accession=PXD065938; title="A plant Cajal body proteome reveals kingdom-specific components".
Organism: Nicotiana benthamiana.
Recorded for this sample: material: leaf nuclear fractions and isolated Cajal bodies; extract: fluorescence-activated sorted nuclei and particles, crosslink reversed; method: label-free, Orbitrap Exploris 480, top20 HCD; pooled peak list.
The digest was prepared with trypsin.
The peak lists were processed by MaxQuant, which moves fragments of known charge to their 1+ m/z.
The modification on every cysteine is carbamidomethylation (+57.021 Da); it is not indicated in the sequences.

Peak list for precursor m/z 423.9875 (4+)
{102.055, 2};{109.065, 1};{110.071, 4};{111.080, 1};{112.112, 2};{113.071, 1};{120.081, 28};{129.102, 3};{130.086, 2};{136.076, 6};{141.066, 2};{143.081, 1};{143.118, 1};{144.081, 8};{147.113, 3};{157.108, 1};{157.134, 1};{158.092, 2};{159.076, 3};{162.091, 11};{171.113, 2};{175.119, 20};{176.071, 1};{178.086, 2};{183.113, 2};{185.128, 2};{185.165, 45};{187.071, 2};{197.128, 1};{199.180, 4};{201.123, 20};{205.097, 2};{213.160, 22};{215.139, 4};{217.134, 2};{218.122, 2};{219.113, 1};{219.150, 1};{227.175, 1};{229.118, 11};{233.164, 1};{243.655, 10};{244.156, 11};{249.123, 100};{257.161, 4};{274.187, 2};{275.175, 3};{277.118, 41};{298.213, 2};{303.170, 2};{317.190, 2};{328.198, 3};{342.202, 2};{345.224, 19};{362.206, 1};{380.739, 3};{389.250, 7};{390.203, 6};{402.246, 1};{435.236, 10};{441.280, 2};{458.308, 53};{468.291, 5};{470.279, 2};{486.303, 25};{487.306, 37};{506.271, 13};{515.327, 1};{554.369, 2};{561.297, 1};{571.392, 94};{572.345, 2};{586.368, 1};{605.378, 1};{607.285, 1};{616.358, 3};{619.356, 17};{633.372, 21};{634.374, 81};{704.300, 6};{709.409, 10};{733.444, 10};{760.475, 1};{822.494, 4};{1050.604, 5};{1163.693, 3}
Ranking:
* TGEELLDLIHRPTAK | 0.90
Modifications: none | Molecular formula: C74H125N21O24 | Measured neutral mass: 1691.921 Da
Peak annotations: 102.055 [imm E]; 110.071 [imm H]; 129.102 [y1-H2O]; 130.086 [y1-NH3]; 141.066 [b2-H2O]; 147.113 [y1]; 159.076 [b2]; 201.123 [y2-NH3]; 468.291 [y8²⁺]; 561.297 [b10²⁺]; 572.345 [y5]; 709.409 [y6]; 822.494 [y7]; 1050.604 [y9]; 1163.693 [y10]